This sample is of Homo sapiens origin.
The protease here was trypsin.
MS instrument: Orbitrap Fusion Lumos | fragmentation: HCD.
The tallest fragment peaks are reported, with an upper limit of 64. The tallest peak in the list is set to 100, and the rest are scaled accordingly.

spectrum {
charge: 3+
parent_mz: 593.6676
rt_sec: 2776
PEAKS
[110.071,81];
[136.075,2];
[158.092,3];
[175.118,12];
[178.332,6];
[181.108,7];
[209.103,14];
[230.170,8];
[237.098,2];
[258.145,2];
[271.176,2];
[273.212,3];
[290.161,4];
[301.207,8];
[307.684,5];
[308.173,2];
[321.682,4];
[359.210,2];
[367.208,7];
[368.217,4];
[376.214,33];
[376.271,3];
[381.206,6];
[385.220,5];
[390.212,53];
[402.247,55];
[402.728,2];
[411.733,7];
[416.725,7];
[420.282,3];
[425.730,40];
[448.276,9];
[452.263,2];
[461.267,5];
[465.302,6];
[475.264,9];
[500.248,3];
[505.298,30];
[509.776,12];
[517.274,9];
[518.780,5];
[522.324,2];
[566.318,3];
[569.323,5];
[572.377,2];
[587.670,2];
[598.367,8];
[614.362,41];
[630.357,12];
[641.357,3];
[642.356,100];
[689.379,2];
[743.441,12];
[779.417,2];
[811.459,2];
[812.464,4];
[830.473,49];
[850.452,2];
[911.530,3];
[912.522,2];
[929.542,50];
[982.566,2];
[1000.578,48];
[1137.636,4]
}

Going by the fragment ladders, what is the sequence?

Precursor record: m/z 593.6676 | charge 3+ | neutral mass 1777.981 Da.

Here is the y series, read from the C-terminus and starting from water plus a proton (19.018):
y1 175.118: +156.100 = R
y? 402.247: +227.129 = possibly A + R, or L/I + N, or Q + V (order not shown)
y? 517.274: +115.027 = D
y? 630.357: +113.083 = L/I
y? 743.441: +113.084 = L/I
y? 830.473: +87.032 = S
y? 929.542: +99.069 = V
y? 1000.578: +71.036 = A
y? 1137.636: +137.058 = H
Last y ion to MH+: 641.35 = unidentified residues

Starting from a proton (1.007), the b series reads from the N-terminus:
b1 301.207: +300.200 = A with the terminal +229.16
b2 448.276: +147.069 = F
b3 505.298: +57.022 = G
b4 642.356: +137.058 = H
b5 779.417: +137.061 = H
b6 850.452: +71.035 = A

So far the sequence reads [TMT6plex]-AFGHHAVSLLD(227.129 Da)R, with masses in place of the unread parts. L = Leu or Ile.

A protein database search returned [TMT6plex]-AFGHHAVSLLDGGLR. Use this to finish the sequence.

Gap 227.129 -> GGL (227.127)
The peptide's calculated mass is 1777.979 Da.

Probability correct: 0.99
Peak annotations:
175.118  y1
402.247  y4
517.274  y5
630.357  y6
743.441  y7
830.473  y8
929.542  y9
1000.578  y10
1137.636  y11
569.323  y11 2+
301.207  b1
448.276  b2
505.298  b3
642.356  b4
321.682  b4 2+
779.417  b5
390.212  b5 2+
850.452  b6
425.730  b6 2+
475.264  b7 2+
518.780  b8 2+
689.379  b11 2+
158.092  y1-NH3
271.176  y2-NH3
385.220  y4-NH3
500.248  y5-NH3
812.464  y8-H2O
911.530  y9-H2O
912.522  y9-NH3
982.566  y10-H2O
381.206  b5-H2O 2+
416.725  b6-H2O 2+
509.776  b8-H2O 2+
566.318  b9-H2O 2+
273.212  a1
420.282  a2
614.362  a4
587.670  precursor-H2O 3+
181.108  internal-HA-CO
209.103  internal-HA
258.145  internal-AVS
308.173  internal-HAV
110.071  imm. H
230.170  cleaved tag